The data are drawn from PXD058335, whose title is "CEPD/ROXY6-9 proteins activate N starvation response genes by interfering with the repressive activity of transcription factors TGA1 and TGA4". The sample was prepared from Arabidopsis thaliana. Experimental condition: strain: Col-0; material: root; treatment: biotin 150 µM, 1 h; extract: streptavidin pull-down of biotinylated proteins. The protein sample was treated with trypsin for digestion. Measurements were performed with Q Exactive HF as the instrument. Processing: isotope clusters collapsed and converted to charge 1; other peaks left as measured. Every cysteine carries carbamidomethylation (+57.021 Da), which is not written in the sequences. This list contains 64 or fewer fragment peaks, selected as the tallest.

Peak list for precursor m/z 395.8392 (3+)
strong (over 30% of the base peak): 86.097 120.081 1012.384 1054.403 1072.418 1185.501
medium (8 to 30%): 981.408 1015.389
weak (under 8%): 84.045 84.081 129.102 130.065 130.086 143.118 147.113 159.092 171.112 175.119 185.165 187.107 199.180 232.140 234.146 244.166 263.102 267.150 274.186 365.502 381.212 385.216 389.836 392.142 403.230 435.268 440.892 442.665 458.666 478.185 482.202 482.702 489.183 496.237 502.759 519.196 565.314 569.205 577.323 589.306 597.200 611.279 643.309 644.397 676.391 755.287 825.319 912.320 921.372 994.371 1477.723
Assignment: LGVCEWEVR, carrying a calcium ion in place of two protons (+37.947 Da) at an undetermined site
Chance of being right: 90%
Alternative assignments: none
Peak identities: 175.119: y1+, 274.186: y2+, 403.230: y3+, 589.306: y4+, 458.666: y6++, 1015.389: y7+, 1072.418: y8+, 171.112: b2+, 597.200: b5+, 912.320: b7+, 385.216: y3-H2O+, 1054.403: y8-H2O+, 143.118: a2+, 569.205: a5+, 389.836: prec-H2O+++, 1185.501: prec+, 84.045: imm. E-H2O, 86.097: imm. L/I, 159.092: imm. W